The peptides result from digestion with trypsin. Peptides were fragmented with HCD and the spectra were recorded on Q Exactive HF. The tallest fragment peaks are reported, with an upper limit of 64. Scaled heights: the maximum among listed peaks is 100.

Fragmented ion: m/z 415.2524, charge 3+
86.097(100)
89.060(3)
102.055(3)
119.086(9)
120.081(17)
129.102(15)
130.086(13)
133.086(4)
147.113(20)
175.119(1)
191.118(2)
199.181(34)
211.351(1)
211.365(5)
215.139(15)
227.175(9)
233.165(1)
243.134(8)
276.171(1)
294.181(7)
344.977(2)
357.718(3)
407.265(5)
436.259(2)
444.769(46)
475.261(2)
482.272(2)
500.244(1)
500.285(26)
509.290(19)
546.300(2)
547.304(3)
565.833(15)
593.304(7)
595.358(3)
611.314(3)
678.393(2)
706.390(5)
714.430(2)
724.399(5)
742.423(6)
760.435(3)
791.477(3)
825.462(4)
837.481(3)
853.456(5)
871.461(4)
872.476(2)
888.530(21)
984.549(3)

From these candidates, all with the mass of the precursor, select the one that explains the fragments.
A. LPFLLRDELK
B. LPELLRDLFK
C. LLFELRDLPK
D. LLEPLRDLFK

D = LLEPLRDLFK.

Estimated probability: 0.99
Marked peaks:
147.113	y1
294.181	y2
407.265	y3
678.393	y5
791.477	y6
888.530	y7
444.769	y7++
509.290	y8++
565.833	y9++
227.175	b2
837.481	b7
129.102	y1-H2O
130.086	y1-NH3
276.171	y2-H2O
436.259	y7-NH3++
500.285	y8-H2O++
199.181	a2
215.139	int(LE-CO)
243.134	int(LE)
482.272	int(PLRD)
595.358	int(PLRDL)
742.423	int(PLRDLF)
86.097	imm. L/I
102.055	imm. E
120.081	imm. F